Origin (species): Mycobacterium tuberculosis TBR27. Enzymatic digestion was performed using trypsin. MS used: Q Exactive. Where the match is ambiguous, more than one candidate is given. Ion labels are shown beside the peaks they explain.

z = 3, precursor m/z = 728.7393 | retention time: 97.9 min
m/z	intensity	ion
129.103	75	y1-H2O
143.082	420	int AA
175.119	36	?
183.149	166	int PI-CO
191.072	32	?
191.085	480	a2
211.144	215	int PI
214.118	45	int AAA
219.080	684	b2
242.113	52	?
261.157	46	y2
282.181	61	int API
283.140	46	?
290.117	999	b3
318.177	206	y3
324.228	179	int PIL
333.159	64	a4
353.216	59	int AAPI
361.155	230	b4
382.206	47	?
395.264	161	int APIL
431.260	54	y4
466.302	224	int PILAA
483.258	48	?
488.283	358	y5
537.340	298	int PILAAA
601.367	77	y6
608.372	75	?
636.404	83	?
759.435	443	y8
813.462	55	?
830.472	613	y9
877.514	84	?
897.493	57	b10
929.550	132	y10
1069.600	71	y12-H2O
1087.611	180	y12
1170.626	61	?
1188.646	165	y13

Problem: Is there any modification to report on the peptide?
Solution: No.

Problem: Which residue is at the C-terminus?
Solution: It is lysine (K).

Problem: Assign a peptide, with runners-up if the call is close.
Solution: SMAAPILAAAVTGTVAGTIGLGNK, 0.99

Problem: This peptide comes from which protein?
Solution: Trans-acting enoyl reductase (Rv2953, P9WGV5), residues 284 to 307.

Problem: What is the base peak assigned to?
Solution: The peak at m/z 290.117 belongs to b3, i.e. the first 3 residues (SMA), charge 1+.

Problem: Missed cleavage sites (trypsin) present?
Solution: The peptide contains none.